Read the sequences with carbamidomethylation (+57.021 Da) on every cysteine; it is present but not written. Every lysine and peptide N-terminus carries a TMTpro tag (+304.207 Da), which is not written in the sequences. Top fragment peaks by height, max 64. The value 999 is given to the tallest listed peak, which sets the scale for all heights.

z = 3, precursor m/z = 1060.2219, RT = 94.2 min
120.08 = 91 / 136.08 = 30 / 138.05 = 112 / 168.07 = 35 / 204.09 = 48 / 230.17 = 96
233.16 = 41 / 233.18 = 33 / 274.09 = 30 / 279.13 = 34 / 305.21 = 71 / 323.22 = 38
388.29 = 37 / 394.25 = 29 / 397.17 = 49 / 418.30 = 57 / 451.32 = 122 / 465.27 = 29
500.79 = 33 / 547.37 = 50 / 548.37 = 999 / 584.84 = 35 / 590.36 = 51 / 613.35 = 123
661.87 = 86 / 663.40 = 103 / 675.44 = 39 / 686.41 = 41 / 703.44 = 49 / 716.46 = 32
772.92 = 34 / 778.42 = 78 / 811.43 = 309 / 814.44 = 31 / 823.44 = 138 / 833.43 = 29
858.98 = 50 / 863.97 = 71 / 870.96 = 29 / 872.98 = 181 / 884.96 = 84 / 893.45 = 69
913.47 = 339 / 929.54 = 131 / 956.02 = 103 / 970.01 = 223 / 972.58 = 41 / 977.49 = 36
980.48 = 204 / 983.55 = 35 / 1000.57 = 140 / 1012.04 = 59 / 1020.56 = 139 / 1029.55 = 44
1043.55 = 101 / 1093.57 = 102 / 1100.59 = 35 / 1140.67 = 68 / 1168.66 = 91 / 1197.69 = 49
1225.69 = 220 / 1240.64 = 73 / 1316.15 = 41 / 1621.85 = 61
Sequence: ERIPEAPAGPPSDFGLFLSDDDPK
Chance of being right: 0.99
Chemical formula: C131[13C]14H222N30[15N]4O45 | Matched intensity: 73% | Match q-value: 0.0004 | Source protein: Talin-1 (TLN1, Q9Y490) | Protein's organism: Homo sapiens | Order not shown by the fragments: E1-R2, P4-E5, P7-A8, P11-D13
Annotated peaks:
120.08 = 91 <imm F> / 136.08 = 30 <unknown> / 138.05 = 112 <unknown> / 168.07 = 35 <unknown> / 204.09 = 48 <unknown> / 230.17 = 96 <unknown>
233.16 = 41 <unknown> / 233.18 = 33 <unknown> / 274.09 = 30 <unknown> / 279.13 = 34 <unknown> / 305.21 = 71 <cleaved tag> / 323.22 = 38 <unknown>
388.29 = 37 <unknown> / 394.25 = 29 <unknown> / 397.17 = 49 <internal-PPSD> / 418.30 = 57 <unknown> / 451.32 = 122 <y1> / 465.27 = 29 <b5++>
500.79 = 33 <b6++> / 547.37 = 50 <unknown> / 548.37 = 999 <y2> / 584.84 = 35 <b8++> / 590.36 = 51 <b2> / 613.35 = 123 <b9++>
661.87 = 86 <b10++> / 663.40 = 103 <y3> / 675.44 = 39 <a3> / 686.41 = 41 <b3-NH3> / 703.44 = 49 <b3> / 716.46 = 32 <unknown>
772.92 = 34 <unknown> / 778.42 = 78 <y4> / 811.43 = 309 <b13++> / 814.44 = 31 <unknown> / 823.44 = 138 <unknown> / 833.43 = 29 <unknown>
858.98 = 50 <unknown> / 863.97 = 71 <unknown> / 870.96 = 29 <unknown> / 872.98 = 181 <unknown> / 884.96 = 84 <b14++> / 893.45 = 69 <y5>
913.47 = 339 <b15++> / 929.54 = 131 <b5> / 956.02 = 103 <unknown> / 970.01 = 223 <b16++> / 972.58 = 41 <a6> / 977.49 = 36 <y15++>
980.48 = 204 <y6> / 983.55 = 35 <b6-NH3> / 1000.57 = 140 <b6> / 1012.04 = 59 <unknown> / 1020.56 = 139 <unknown> / 1029.55 = 44 <unknown>
1043.55 = 101 <b17++> / 1093.57 = 102 <y7> / 1100.59 = 35 <unknown> / 1140.67 = 68 <a8> / 1168.66 = 91 <b8> / 1197.69 = 49 <a9>
1225.69 = 220 <b9> / 1240.64 = 73 <y8> / 1316.15 = 41 <b22++> / 1621.85 = 61 <b13>

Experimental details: The sample was prepared from Homo sapiens. Enzyme used for proteolysis: trypsin. Note that the data were acquired on Orbitrap Exploris 480 with HCD fragmentation.